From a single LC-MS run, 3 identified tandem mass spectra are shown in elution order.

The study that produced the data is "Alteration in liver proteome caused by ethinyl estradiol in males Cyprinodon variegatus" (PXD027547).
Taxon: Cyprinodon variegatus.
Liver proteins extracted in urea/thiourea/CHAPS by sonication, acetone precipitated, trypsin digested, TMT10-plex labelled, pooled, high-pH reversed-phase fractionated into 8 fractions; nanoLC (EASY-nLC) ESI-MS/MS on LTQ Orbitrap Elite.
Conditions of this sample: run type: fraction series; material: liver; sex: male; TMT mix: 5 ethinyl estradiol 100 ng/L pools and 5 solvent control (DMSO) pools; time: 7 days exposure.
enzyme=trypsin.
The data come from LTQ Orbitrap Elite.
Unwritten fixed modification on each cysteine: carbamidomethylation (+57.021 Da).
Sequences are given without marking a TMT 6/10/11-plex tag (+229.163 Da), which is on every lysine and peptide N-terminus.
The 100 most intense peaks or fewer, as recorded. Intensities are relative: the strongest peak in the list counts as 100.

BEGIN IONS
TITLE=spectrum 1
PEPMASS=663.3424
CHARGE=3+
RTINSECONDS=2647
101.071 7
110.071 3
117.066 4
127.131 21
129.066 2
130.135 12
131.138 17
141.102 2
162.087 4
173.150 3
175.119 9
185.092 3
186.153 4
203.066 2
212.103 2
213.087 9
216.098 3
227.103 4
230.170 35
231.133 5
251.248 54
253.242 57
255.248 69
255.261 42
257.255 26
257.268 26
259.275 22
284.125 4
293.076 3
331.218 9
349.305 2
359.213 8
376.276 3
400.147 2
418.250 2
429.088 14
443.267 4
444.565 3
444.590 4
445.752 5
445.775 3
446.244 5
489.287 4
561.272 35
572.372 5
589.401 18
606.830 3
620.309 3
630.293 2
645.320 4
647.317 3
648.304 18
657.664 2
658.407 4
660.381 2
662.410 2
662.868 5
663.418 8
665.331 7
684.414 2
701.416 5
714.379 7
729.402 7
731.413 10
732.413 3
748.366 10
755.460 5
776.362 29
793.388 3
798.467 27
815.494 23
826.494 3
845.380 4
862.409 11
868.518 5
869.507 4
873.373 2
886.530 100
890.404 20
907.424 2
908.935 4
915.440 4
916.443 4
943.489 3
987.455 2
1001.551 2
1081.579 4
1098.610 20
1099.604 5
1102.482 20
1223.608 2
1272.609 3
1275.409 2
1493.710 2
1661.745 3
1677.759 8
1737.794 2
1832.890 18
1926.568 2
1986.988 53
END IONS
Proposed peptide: ESDSQNPDAPEGKR
Conf.: confident
Matched peaks:
| m/z | ion |
|---|---|
| 886.530 | y6 |
| 561.272 | b3 |
| 230.170 | cleaved tag |
| 776.362 | b5 |
| 798.467 | y5-NH3 |
| 815.494 | y5 |
| 127.131 | reporter ion |
| 890.404 | b6 |
| 1102.482 | b8 |
| 1098.610 | y8 |
| 589.401 | y3 |
| 648.304 | b4 |
| 131.138 | reporter ion |
| 130.135 | reporter ion |
| 862.409 | a6 |
| 748.366 | a5 |
| 175.119 | y1 |
| 331.218 | a1 |
| 359.213 | b1 |
| 101.071 | Imm-Q |
| 714.379 | y11++ |
| 1099.604 | y8 iso1 |
| 446.244 | b2 |
| 572.372 | y3-NH3 |
| 868.518 | y6-H2O |
| 701.416 | y4-NH3 |
| 869.507 | y6-NH3 |
| 284.125 | int(PDA) |
| 1081.579 | y8-NH3 |
| 606.830 | y9++ |
| 620.309 | a4 |
| 1001.551 | y7 |
| 987.455 | b7 |
| 657.664 | precursor-NH3+++ |
| 873.373 | b6-NH3 |
| 630.293 | b4-H2O |
| 418.250 | a2 |

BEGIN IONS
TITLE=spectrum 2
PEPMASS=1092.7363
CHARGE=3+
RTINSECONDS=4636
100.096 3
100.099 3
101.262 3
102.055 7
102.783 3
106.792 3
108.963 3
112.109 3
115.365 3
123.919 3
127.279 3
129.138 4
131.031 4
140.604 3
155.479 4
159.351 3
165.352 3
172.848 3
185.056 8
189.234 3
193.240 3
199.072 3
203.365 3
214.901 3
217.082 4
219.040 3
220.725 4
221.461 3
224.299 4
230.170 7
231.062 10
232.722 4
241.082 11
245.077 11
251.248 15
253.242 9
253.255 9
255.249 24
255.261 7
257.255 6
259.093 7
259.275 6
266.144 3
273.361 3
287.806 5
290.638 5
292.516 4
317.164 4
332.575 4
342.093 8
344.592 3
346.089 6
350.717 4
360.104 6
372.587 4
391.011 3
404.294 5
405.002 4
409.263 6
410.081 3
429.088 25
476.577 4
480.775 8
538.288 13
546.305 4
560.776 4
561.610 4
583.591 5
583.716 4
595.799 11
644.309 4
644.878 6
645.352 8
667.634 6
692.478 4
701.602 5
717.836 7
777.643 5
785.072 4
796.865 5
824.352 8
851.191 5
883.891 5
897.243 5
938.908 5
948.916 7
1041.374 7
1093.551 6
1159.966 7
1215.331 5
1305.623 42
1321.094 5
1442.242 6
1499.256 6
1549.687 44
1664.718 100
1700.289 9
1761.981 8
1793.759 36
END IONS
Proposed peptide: KEEDDDDEDDEEEEEEDDDEDDD
Conf.: probable
Matched peaks:
| m/z | ion |
|---|---|
| 1664.718 | b10 |
| 1549.687 | b9 |
| 1305.623 | b7 |
| 1793.759 | b11 |
| 538.288 | b5++ |
| 595.799 | b6++ |
| 231.062 | y2-H2O |
| 342.093 | int(EDD-H2O) |
| 824.352 | b10-NH3++ |
| 480.775 | b4++ |
| 102.055 | Imm-E |
| 717.836 | b8++ |
| 230.170 | cleaved tag |
| 360.104 | int(EDD) |
| 346.089 | y3-H2O |
| 129.138 | reporter ion |
| 644.309 | b7-H2O++ |

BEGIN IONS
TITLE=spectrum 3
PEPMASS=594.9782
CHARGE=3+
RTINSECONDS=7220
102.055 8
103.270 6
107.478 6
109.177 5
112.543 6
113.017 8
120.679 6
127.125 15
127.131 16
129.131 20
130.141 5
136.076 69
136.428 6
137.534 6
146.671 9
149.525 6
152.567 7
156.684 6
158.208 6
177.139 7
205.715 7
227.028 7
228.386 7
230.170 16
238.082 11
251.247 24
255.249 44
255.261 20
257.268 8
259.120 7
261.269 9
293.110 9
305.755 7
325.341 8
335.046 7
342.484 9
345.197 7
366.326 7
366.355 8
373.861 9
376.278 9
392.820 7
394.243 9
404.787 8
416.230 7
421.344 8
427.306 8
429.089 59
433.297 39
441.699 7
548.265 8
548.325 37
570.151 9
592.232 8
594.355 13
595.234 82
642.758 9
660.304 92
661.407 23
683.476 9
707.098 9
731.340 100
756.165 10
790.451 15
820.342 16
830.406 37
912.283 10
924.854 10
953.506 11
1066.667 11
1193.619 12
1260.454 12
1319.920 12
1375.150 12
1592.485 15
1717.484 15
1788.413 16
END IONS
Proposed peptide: DAEDAVYELDGK
Conf.: confident
Matched peaks:
| m/z | ion |
|---|---|
| 731.340 | b5 |
| 660.304 | b4 |
| 136.076 | Imm-Y |
| 433.297 | y2 |
| 830.406 | b6 |
| 548.325 | y3 |
| 661.407 | y4 |
| 129.131 | reporter ion |
| 230.170 | cleaved tag |
| 127.131 | reporter ion |
| 127.125 | reporter ion |
| 790.451 | y5 |
| 953.506 | y6 |
| 376.278 | y1 |
| 293.110 | int(YE) |
| 102.055 | Imm-E |
| 345.197 | b1 |
| 416.230 | b2 |
| 130.141 | reporter ion |